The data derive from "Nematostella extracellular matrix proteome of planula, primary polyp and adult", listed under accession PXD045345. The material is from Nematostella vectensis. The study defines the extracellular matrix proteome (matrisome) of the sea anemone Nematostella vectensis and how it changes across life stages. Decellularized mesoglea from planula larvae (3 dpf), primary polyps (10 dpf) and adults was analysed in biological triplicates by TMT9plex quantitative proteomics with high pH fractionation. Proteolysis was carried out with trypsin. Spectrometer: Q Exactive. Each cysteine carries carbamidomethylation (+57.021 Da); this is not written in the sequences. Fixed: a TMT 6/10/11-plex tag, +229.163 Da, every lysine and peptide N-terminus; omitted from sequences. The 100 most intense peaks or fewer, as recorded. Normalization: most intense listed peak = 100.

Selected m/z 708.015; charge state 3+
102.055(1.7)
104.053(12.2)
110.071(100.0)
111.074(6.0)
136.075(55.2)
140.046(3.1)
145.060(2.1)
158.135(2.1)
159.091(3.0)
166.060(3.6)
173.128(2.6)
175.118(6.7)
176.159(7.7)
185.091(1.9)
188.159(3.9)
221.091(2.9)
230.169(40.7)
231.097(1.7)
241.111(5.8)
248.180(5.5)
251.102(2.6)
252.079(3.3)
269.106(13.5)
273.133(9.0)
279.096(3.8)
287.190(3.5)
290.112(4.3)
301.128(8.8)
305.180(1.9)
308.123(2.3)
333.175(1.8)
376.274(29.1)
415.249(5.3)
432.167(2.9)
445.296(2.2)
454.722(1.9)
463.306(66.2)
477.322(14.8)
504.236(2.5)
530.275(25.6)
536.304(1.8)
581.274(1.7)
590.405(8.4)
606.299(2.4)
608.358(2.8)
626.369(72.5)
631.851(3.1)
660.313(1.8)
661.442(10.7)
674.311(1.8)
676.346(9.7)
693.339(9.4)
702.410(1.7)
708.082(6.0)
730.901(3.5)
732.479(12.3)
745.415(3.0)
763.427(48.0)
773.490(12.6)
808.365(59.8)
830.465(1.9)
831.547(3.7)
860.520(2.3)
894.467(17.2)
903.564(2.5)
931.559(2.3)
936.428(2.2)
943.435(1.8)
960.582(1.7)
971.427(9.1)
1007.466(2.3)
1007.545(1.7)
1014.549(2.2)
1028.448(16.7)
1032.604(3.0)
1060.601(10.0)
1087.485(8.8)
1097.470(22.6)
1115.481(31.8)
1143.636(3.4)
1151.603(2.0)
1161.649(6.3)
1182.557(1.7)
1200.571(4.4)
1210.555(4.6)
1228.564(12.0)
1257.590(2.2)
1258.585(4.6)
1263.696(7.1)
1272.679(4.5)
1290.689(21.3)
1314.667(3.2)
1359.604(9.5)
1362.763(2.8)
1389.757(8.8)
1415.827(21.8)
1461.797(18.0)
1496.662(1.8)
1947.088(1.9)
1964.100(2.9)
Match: GQDYDYGSIMHYSK, 99%
Molecular formula: C89[13C]8H142N20[15N]2O29S
Monoisotopic mass: 2121.0243 Da
Backbone bonds with an ion: 13 of 13
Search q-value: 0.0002
Observed mass: 2121.023 Da
Order not shown by the fragments: none
Assignments:
m/z 110.071: imm. H
m/z 626.369: y3
m/z 463.306: y2
m/z 808.365: b5
m/z 136.075: imm. Y
m/z 763.427: y4
m/z 230.169: intact tag
m/z 1115.481: b8
m/z 376.274: y1
m/z 530.275: b3
m/z 1097.470: b8-H2O
m/z 894.467: y5
m/z 1028.448: b7
m/z 269.106: int(MH)
m/z 104.053: imm. M
m/z 1228.564: b9
m/z 1359.604: b10
m/z 693.339: b4
m/z 971.427: b6
m/z 273.133: int(HY-CO)
m/z 1087.485: a8
m/z 301.128: int(HY)
m/z 111.074: imm. H isotope
m/z 241.111: int(MH-CO)
m/z 415.249: b2
m/z 1210.555: b9-H2O
m/z 1200.571: a9
m/z 290.112: int(YGS-H2O)
m/z 279.096: int(DY)
m/z 287.190: b1
m/z 1314.667: y9
m/z 745.415: y4-H2O
m/z 432.167: int(MHY)
m/z 221.091: int(YG)
m/z 608.358: y3-H2O
m/z 251.102: int(YS)
m/z 308.123: int(YGS)
m/z 445.296: y2-H2O
m/z 145.060: int(GS)
m/z 1151.603: y8
m/z 1496.662: b11
m/z 943.435: a6
m/z 1007.545: y6